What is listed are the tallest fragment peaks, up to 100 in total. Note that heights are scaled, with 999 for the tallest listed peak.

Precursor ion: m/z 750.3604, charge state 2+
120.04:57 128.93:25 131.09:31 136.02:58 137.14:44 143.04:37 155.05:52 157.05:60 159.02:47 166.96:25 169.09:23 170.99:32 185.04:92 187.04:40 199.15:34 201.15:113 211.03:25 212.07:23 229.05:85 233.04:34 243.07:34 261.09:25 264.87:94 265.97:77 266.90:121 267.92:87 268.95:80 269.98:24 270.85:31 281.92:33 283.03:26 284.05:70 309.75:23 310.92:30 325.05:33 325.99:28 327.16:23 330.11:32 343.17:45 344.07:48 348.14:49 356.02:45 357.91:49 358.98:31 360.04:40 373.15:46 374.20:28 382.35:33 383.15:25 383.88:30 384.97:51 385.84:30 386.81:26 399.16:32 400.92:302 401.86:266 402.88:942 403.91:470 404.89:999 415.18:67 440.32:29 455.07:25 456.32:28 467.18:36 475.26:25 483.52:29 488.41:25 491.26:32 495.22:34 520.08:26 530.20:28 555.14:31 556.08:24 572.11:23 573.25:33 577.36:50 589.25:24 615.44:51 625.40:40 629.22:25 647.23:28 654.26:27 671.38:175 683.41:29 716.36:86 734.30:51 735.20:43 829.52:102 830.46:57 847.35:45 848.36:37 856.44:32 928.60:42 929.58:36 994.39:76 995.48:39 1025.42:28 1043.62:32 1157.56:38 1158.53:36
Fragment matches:
| m/z | ion |
|---|---|
| 155.05 | y1 |
| 284.05 | y2 |
| 399.16 | y3 |
| 647.23 | y5 |
| 734.30 | y6 |
| 847.35 | y7 |
| 994.39 | y8 |
| 1157.56 | y9 |
| 671.38 | y11(2+) |
| 159.02 | b2 |
| 343.17 | b4 |
| 266.90 | y2-17 |
| 629.22 | y5-18 |
| 716.36 | y6-18 |
| 829.52 | y7-18 |
| 325.05 | b4-18 |
| 131.09 | a2 |
| 120.04 | F immonium |
| 136.02 | Y immonium |
| 995.48 | y8+i |
Rank 1: SAPSYFISFTDEK[+8.0142]
Probability correct: 99%
PTMs: a heavy SILAC label on K13
Calculated monoisotopic mass: 1498.7071 Da
Precursor error: -0.6 ppm
Intensity explained: 17%
Bond coverage: 9 of 12
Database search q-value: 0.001
Order not fixed by the main ion series: S1-A2, P3-S4, F9-T10

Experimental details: This one is from Saccharomyces cerevisiae. Protein cleavage by trypsin. These are HCD spectra acquired on Orbitrap Fusion. MS2 resolution: low (0.5 m/z tolerance).